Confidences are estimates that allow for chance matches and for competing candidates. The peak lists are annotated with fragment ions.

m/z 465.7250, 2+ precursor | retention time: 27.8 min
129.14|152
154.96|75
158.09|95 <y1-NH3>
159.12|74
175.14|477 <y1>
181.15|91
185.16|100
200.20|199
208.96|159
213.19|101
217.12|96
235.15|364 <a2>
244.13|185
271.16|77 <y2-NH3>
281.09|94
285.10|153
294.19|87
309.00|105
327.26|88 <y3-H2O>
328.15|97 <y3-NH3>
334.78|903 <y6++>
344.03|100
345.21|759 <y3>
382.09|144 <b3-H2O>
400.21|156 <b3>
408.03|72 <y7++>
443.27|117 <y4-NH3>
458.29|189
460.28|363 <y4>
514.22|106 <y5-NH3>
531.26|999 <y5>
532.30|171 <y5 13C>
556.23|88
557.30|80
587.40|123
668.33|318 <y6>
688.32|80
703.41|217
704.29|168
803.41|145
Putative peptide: DFHADGLR, 99%
Theoretical neutral mass: 929.4355 Da | Bonds covered: 6 of 7 | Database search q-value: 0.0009 | Precursor neutral mass: 929.435 Da | Order not shown by the fragments: G6-L7

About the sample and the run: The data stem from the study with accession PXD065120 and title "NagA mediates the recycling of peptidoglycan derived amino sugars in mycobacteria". Sample source (organism): Mycolicibacterium smegmatis. Conditions of this sample: material: whole cells; medium: Middlebrook 7H9; time: mid-exponential phase (OD600 0.8); genotype: nagA deletion mutant. Proteins were subjected to digestion with trypsin. MS instrument: Orbitrap Fusion. Fragment masses are of low resolution, good to about 0.5 m/z.